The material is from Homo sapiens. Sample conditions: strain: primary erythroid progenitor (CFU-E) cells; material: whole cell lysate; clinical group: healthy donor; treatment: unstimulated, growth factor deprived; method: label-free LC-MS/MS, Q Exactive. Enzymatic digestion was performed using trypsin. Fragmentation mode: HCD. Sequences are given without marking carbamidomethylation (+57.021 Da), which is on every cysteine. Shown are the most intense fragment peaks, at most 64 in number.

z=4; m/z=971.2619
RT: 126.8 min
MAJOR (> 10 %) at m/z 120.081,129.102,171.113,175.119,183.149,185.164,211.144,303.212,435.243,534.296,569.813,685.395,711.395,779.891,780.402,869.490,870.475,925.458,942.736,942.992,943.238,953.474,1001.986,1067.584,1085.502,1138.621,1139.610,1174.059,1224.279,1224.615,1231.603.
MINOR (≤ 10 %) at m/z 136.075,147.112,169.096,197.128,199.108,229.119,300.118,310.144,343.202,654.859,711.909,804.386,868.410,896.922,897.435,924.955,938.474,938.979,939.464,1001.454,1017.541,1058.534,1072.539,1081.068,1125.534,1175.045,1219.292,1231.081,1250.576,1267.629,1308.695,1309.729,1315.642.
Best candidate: LPPDSLGSFQQQHTALQGPLASADLGLAPTPSPGLDRK at M+1
Estimated confidence: 90%
Modified residues: none; Bonds covered: 17 of 37; Protein: Zinc finger protein ZFPM1 (ZFPM1, Q8IX07); Organism: Homo sapiens; Precursor neutral mass: 3881.018 Da (M+1 peak)
Peak annotations:
ion	m/z
y1	147.11
y2	303.21
y6	685.40
y6(2+)	343.20
y8	869.49
y8(2+)	435.24
y10	1067.58
y10(2+)	534.30
y11	1138.62
y11(2+)	569.81
y13	1308.70
y13(2+)	654.86
y14(2+)	711.40
y22(2+)	1081.07
y36(3+)	1224.28
y37(4+)	942.74
b2	211.14
b15(2+)	804.39
b17(2+)	924.96
b18(2+)	953.47
b19(2+)	1001.99
b20(2+)	1058.53
b26(2+)	1315.64
y1-18	129.10
a2	183.15
internal AP	169.10
internal LG	171.11
internal PT	199.11
internal DL	229.12
internal PDS	300.12
immonium F	120.08
b17(2+)+i	925.46
y37(4+)+i	942.99
y37(4+)+2i	943.24
y36(3+)+i	1224.62